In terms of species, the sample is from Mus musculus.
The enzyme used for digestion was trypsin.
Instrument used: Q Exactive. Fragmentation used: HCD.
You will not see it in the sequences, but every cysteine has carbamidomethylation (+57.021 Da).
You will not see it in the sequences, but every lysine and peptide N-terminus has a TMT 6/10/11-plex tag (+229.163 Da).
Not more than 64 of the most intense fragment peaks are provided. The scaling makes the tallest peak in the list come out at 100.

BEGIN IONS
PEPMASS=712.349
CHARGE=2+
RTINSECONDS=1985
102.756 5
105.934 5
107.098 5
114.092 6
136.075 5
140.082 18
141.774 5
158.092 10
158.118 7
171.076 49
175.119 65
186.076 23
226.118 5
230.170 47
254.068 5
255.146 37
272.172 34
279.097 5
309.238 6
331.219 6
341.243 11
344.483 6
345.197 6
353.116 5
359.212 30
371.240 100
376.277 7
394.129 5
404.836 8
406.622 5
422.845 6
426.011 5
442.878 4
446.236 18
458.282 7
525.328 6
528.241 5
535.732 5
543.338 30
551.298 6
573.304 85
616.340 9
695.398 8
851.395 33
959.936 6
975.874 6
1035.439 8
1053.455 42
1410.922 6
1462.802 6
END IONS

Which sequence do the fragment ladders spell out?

For the precursor at m/z 712.349 in charge state 2+, the neutral mass is 1422.683 Da.

y series (read from the C-terminus; start 19.018, water plus a proton):
y1 175.119: +156.101 = R
y2 272.172: +97.053 = P
y3 371.240: +99.068 = V
From the last y ion to the whole peptide (MH+): 1052.45 = a stretch that the mass alone does not identify

We read the b series from the N-terminus, starting from a proton (1.007):
b1 359.212: +358.205 = E with the terminal +229.16
b2 458.282: +99.070 = V
b3 573.304: +115.022 = D
b5 851.395: +278.091 = a gap that fits D + Y, or F + M, or M + M(+15.99) (order open)
b7 1053.455: +202.060 = a gap that fits A + M, or D + S (order open)
The gap from the last b ion to the whole peptide (MH+, less water) is 352.23, which corresponds to a stretch that the mass alone does not identify

What the steps support is EVD(278.091 Da)(202.060 Da)VPR; they leave the rest open.

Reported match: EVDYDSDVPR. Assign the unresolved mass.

YD accounts for the 278.091 gap (calc. 278.090).
SD accounts for the 202.060 gap (calc. 202.059).
Peptide mass: 1422.683 Da (calculated).

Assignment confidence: confident
Assigned peaks:
371.24 → y3
573.30 → b3
175.12 → y1
230.17 → tag ion
1053.46 → b7
255.15 → y2-NH3
272.17 → y2
851.40 → b5
359.21 → b1
158.09 → y1-NH3
1035.44 → b7-H2O
458.28 → b2
331.22 → a1
136.08 → Imm-Y
279.10 → int DY